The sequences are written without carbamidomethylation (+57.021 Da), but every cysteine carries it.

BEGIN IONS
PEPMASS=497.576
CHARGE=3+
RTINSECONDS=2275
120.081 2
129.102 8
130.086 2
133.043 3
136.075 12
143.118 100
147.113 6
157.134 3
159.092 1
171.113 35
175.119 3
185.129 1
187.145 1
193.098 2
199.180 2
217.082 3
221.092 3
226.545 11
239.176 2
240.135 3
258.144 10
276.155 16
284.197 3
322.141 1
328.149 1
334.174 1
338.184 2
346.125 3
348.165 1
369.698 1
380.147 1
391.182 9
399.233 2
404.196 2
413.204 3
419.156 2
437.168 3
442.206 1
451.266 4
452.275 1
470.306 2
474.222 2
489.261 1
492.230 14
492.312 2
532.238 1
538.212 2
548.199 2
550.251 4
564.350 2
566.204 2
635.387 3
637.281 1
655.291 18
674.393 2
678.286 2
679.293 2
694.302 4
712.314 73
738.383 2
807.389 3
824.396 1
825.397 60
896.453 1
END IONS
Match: EGKYM(ox)ACALLYR
Reliability: 90%
Modifications: oxidation on M5 | Formula: C65H103N17O19S2 | Calculated monoisotopic mass: 1489.7058 Da | Precursor neutral mass: 1489.706 Da | Stretches of unproven order: E1-C7
Peak identities: 175.119 y(1) | 338.184 y(2) | 451.266 y(3) | 564.350 y(4) | 635.387 y(5) | 678.286 b(6)-H2O | 133.043 immonium C(cam) | 136.075 immonium Y
Looks chimeric with: GILGYTDEK (2+), giving 147.113 y(1) | 171.113 b(2) | 276.155 y(2) | 284.197 b(3) | 391.182 y(3) | 492.230 y(4) | 655.291 y(5) | 712.314 y(6) | 825.397 y(7)

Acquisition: The sample analysed here came from Fomitopsis pinicola. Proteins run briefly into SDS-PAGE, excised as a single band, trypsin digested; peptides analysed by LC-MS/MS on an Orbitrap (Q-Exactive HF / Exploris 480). The peptides come from proteins digested with trypsin. Source instrument: Orbitrap Exploris 480.